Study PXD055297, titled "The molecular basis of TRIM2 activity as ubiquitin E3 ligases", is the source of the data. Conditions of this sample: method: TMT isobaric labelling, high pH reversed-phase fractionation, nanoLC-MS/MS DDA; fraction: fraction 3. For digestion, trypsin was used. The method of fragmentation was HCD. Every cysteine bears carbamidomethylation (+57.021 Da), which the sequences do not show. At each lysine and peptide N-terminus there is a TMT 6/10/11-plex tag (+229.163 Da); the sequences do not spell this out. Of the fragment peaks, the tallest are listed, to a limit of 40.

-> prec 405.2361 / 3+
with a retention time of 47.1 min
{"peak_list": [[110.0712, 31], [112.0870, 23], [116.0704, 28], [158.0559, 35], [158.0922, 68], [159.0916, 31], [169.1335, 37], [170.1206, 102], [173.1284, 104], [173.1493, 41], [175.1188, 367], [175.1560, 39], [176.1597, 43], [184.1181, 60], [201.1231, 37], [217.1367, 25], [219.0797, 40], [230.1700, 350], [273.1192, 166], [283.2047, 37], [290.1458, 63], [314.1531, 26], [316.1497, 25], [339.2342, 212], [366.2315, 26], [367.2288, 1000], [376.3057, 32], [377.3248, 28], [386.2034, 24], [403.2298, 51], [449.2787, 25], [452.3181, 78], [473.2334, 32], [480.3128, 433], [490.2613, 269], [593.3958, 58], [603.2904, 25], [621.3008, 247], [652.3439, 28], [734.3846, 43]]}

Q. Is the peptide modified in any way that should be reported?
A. No, there is none to report.

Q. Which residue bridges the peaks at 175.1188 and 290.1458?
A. Peak-to-peak difference 115.0270; matches aspartate (D), residue mass 115.0269.

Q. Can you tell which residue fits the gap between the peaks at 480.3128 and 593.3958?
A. The observed gap, 113.0830, agrees with the residue mass of leucine or isoleucine (L/I), 113.0841.

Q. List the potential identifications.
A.
1. HLLMSIDR, 99%

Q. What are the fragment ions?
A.
ion	m/z
y1 +R	175.12
y2 +D	290.15
y3 +I	403.23
y4 +S	490.26
y5 +M	621.30
y6 +L	734.38
b1 +H	367.23
b1(2+)	184.12
b2 +L	480.31
b3 +L	593.40
y1-NH3	158.09
y2-NH3	273.12
y3-NH3	386.20
y4-NH3	473.23
y5-H2O	603.29
a1	339.23
a2	452.32
internal-SI-CO	173.13
internal-SI	201.12
internal-MS	219.08
internal-SID	316.15
imm. H	110.07
imm. R-NH3	112.09
tag ion	230.17

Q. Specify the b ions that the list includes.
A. b1, b2 and b3.

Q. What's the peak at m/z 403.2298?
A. The signal at m/z 403.2298 is annotated y3: the last 3 residues (IDR), charge 1+.

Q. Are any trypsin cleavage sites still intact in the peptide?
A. No.

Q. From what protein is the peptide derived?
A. Small ribosomal subunit protein uS15m (Mrps15, Q9DC71, Mus musculus), residues 156 to 163.